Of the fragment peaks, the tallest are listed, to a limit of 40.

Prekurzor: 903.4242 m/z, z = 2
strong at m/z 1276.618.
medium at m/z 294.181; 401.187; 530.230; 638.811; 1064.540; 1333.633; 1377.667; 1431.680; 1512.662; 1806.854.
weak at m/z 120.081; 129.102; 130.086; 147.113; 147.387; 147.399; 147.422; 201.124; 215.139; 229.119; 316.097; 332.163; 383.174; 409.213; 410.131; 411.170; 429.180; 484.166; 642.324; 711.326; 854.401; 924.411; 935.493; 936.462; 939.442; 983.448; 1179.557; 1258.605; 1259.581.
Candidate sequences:
#1 C[Pyro-carbamidomethyl]ATITPDEQRVEEFK - 0.70
Peak identities: {"1276.618": "y10", "1377.667": "y11", "530.230": "b5", "638.811": "y10²⁺", "401.187": "a4", "294.181": "y2", "1064.540": "y8", "1512.662": "b13", "316.097": "b3", "411.170": "b4-H2O", "215.139": "int(TI)", "147.113": "y1", "129.102": "y1-H2O", "1258.605": "y10-H2O", "120.081": "imm F", "1259.581": "y10-NH3", "201.124": "int(VE-CO)", "229.119": "int(VE)", "1179.557": "y9", "429.180": "b4", "935.493": "y7", "130.086": "y1-NH3"}

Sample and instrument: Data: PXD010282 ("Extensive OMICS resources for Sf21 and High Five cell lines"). The study's record names Spodoptera frugiperda and Trichoplusia ni. Recorded for this sample: strain: High Five; material: cells; extract: tryptic peptides, high pH reversed-phase prefractionated; method: MaxQuant Andromeda peak list, HCD FTMS. Enzymatic digestion was performed using trypsin. Where isotope peaks gave a fragment's charge, it was converted to its singly charged m/z.